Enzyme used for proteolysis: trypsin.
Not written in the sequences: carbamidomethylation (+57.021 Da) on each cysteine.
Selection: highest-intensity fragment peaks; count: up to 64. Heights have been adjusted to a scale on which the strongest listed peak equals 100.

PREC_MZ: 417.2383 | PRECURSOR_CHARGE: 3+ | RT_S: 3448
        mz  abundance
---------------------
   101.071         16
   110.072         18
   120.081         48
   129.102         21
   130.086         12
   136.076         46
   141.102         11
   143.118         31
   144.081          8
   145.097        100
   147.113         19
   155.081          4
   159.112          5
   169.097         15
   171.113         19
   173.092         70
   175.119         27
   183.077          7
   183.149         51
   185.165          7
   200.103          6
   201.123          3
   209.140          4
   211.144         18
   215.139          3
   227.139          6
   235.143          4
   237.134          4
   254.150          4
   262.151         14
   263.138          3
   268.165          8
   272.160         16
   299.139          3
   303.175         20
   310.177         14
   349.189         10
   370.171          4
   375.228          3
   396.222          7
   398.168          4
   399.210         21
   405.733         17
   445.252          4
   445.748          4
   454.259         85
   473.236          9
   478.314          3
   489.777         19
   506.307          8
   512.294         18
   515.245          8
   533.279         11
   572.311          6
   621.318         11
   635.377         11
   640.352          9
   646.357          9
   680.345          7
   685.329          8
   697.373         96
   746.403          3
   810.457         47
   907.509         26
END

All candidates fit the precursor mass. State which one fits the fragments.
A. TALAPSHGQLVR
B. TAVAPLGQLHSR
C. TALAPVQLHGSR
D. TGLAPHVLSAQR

It's B: TAVAPLGQLHSR. Per candidate, the matched b and y ions number 3 for A, 14 for B, 6 for C and 8 for D.

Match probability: 0.99
Ion assignments: 101.071 is imm(Q) | 110.072 is imm(H) | 141.102 is internal-AP-CO | 143.118 is internal-AV-CO | 145.097 is a2 | 155.081 is b2-H2O | 169.097 is internal-AP | 171.113 is internal-AV | 173.092 is b2 | 175.119 is y1 | 183.149 is internal-PL-CO | 211.144 is internal-PL | 254.150 is b3-H2O | 262.151 is y2 | 268.165 is internal-VAP | 272.160 is b3 | 349.189 is y6²⁺ | 396.222 is internal-PLGQ | 399.210 is y3 | 405.733 is y7²⁺ | 445.252 is y8-H2O²⁺ | 445.748 is y8-NH3²⁺ | 454.259 is y8²⁺ | 489.777 is y9²⁺ | 512.294 is y4 | 640.352 is y5 | 680.345 is y6-NH3 | 697.373 is y6 | 810.457 is y7 | 907.509 is y8